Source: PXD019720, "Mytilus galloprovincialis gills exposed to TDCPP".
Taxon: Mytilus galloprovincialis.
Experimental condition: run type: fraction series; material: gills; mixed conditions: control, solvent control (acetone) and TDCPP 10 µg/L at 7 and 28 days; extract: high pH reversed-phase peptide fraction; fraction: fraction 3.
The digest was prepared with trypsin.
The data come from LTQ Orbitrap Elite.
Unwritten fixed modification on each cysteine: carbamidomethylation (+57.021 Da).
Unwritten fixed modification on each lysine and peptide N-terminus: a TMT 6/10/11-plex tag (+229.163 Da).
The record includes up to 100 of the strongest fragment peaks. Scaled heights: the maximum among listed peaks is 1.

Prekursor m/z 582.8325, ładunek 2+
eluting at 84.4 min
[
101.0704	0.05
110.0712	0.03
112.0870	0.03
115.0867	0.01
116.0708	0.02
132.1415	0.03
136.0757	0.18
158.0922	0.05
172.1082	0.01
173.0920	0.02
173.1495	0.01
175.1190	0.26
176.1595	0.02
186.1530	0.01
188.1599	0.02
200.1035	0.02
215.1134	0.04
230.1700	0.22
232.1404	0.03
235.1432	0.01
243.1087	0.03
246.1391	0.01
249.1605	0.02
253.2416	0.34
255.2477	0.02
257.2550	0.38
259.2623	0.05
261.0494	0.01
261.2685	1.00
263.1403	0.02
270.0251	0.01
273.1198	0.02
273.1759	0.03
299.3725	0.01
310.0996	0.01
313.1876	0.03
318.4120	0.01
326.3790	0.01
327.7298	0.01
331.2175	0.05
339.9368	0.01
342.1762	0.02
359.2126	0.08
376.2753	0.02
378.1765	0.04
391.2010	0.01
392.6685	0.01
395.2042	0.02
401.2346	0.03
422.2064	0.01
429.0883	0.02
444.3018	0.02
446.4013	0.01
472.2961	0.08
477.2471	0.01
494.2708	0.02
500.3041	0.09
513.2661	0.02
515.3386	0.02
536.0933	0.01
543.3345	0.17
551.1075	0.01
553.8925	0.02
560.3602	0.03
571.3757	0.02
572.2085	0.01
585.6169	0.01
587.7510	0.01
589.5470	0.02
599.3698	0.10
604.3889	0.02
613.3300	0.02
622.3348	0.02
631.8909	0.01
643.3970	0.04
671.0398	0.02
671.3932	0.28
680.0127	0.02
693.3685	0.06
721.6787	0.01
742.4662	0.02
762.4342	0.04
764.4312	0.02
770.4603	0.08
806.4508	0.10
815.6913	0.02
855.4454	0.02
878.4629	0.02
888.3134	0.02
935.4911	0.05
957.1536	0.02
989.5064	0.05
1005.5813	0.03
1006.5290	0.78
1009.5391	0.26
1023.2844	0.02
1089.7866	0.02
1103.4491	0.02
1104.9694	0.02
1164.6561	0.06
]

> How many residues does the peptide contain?
8 amino acid residues.

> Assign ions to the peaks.
Q immonium at 101.0704, R-NH3 immonium at 112.0870, Y immonium at 136.0757, y1-NH3 at 158.0922, y1 at 175.1190, y2-NH3 at 215.1134, intact tag at 230.1700, y2 at 232.1404, internal LAQ at 313.1876, a1 at 331.2175, b1 at 359.2126, y3-NH3 at 378.1765, y3 at 395.2042, a2 at 444.3018, b2 at 472.2961, y4-NH3 at 477.2471, y4 at 494.2708, a3 at 515.3386, b3 at 543.3345, y5 at 622.3348, a4 at 643.3970, b4 at 671.3932, y6 at 693.3685, a5 at 742.4662, b5 at 770.4603, y7 at 806.4508, parent at 1164.6561

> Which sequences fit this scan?
ELAQVYGR
Match probability: 99%

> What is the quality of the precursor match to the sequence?
The deviation from the calculated m/z of 582.8324 is +0.2 ppm.

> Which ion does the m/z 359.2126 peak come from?
The ion b1 accounts for m/z 359.2126: the first residue (E), charge 1+.

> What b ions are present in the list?
b1, b2, b3, b4 and b5.